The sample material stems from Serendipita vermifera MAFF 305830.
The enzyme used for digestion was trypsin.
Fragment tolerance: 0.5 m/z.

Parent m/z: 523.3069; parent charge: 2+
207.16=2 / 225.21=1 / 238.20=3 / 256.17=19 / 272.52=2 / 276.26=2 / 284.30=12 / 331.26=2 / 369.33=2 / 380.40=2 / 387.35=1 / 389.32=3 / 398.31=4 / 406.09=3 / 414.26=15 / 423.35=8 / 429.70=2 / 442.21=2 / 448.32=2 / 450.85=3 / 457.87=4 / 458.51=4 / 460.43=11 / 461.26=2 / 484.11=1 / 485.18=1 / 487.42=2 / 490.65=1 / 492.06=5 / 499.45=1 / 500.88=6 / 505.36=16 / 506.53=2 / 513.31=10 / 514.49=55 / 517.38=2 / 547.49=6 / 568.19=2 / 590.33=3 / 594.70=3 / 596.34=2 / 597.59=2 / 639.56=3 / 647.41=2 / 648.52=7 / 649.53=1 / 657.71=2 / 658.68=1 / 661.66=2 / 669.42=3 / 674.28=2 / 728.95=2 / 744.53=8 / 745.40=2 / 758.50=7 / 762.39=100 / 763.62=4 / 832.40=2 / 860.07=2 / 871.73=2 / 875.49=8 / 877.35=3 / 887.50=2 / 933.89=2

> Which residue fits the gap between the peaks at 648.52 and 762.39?
The gap comes to 113.87. The residue that fits is asparagine (N), residue mass 114.04.

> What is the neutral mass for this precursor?
Mass (neutral) 1044.599 Da, computed as (m/z − 1.00728) × 2.

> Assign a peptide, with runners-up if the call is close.
[Carbamidomethyl]-IINTSAITR (confidence 0.85)

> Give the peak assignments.
762.39 is y7+, 514.49 is precursor-H2O++, 256.17 is a2+, 284.30 is b2+, 460.43 is y4+, 744.53 is y7-H2O+, 875.49 is y8+, 648.52 is y6+, 547.49 is y5+, 398.31 is b3+, 389.32 is y3+, 639.56 is b6-H2O+, 276.26 is y2+, 461.26 is y4+ isotope, 649.53 is y6+ isotope

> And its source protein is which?
Laccase (M408DRAFT_327727, A0A0C3ASH0), residues 233 to 241.

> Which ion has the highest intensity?
The peak at m/z 762.39 comes from y7+, that is, the last 7 residues (NTSAITR), charge 1+.

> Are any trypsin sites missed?
Missed cleavages: none.